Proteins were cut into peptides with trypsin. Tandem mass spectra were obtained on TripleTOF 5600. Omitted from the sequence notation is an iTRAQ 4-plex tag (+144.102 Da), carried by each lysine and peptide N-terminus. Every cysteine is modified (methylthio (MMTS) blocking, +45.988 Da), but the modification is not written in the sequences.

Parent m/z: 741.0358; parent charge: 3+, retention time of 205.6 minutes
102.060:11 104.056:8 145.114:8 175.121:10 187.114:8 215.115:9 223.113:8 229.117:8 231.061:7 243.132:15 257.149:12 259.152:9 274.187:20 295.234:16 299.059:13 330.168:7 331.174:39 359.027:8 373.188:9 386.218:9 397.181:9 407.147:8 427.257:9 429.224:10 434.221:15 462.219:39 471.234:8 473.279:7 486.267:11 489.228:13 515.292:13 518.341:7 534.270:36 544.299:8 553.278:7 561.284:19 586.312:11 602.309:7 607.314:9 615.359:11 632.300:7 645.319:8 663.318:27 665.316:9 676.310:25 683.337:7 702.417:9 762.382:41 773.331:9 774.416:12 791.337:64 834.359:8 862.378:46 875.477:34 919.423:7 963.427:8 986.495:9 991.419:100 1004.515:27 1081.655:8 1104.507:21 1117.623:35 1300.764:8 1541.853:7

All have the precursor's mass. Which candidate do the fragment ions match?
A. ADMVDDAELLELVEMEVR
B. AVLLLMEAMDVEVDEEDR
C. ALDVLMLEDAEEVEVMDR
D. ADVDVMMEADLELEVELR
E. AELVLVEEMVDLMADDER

Answer: A
b and y ions matched: 15 for A, 1 for B, 1 for C, 2 for D and 1 for E.

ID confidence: 0.99
Fragment ions:
* 104.06 = imm M
* 175.12 = y1
* 229.12 = int. VE
* 231.06 = int. DD
* 274.19 = y2
* 331.17 = b2
* 373.19 = y6-NH3^2
* 427.26 = int. AELL
* 429.22 = y7-H2O^2
* 434.22 = a3
* 462.22 = b3
* 534.27 = y4
* 561.28 = b4
* 663.32 = y5
* 676.31 = b5
* 762.38 = y6
* 773.33 = b6-H2O
* 791.34 = b6
* 862.38 = b7
* 875.48 = y7
* 963.43 = a8
* 986.50 = y8-H2O
* 991.42 = b8
* 1004.52 = y8
* 1104.51 = b9